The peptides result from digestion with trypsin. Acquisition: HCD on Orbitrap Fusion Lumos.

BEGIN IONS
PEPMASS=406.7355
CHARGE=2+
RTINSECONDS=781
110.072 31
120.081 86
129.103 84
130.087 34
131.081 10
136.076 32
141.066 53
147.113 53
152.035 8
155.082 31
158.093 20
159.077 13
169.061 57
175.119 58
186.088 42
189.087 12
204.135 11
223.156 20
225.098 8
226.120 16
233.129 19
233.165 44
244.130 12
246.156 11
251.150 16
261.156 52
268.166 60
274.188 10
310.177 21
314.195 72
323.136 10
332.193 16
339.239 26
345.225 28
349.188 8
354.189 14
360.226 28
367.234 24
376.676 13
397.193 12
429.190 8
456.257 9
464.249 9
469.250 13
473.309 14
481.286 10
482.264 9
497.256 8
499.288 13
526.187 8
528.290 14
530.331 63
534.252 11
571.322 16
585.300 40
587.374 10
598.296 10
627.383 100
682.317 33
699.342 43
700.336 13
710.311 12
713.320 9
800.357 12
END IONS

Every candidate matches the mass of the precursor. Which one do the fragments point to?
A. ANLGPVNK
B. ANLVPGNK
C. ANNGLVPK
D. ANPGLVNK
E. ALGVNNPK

Option D, ANPGLVNK. The number of matched b and y ions is 6 for A, 5 for B, 4 for C, 8 for D and 2 for E.

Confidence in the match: 0.99
Peak identities: 147.113 is y1+ | 261.156 is y2+ | 360.226 is y3+ | 473.309 is y4+ | 530.331 is y5+ | 627.383 is y6+ | 314.195 is y6++ | 186.088 is b2+ | 129.103 is y1-H2O+ | 130.087 is y1-NH3+ | 244.130 is y2-NH3+ | 169.061 is b2-NH3+ | 323.136 is b4-NH3+ | 158.093 is a2+ | 268.166 is int(PGL) | 367.234 is int(PGLV)